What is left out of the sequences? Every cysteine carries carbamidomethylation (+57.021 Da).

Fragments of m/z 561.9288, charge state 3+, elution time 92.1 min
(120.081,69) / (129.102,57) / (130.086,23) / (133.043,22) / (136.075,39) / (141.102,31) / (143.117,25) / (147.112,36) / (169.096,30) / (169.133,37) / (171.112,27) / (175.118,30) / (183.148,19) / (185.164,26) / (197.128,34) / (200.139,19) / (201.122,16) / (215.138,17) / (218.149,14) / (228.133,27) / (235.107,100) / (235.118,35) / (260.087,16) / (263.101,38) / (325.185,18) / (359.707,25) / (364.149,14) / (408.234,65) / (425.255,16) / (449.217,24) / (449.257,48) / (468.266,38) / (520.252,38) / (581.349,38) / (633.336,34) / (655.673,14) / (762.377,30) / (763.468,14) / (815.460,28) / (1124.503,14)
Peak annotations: 147.112 (y1 +K), 218.149 (y2 +A), 449.217 (y4 +CA), 520.252 (y5 +A), 633.336 (y6 +L), 762.377 (y7 +E), 1124.503 (y10 +CTT), 263.101 (b2 +DF), 364.149 (b3 +T), 129.102 (y1-H2O), 130.086 (y1-NH3), 200.139 (y2-H2O), 201.122 (y2-NH3), 235.107 (a2), 120.081 (F immonium), 133.043 (C(cam) immonium)
Proposed sequence: DFTPVCTTELACAAK
Confidence in the match: very high
Formula: C71H114N18O25S2
Matched intensity: 44%
Bonds covered: 9 of 14
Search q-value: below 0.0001
Protein match: Peroxiredoxin-6 (prdx6, A0A671V7L5)
Measured neutral mass: 1682.765 Da
Stretches of unproven order: D1-F2, P4-V5, C6-T8, C12-A13

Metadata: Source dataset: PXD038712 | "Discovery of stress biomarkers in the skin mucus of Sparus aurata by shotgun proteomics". This sample is of Sparus aurata origin. Experimental condition: material: skin mucus; treatment: hypoxia. The peptides come from proteins digested with trypsin. Instrument of acquisition: Q Exactive.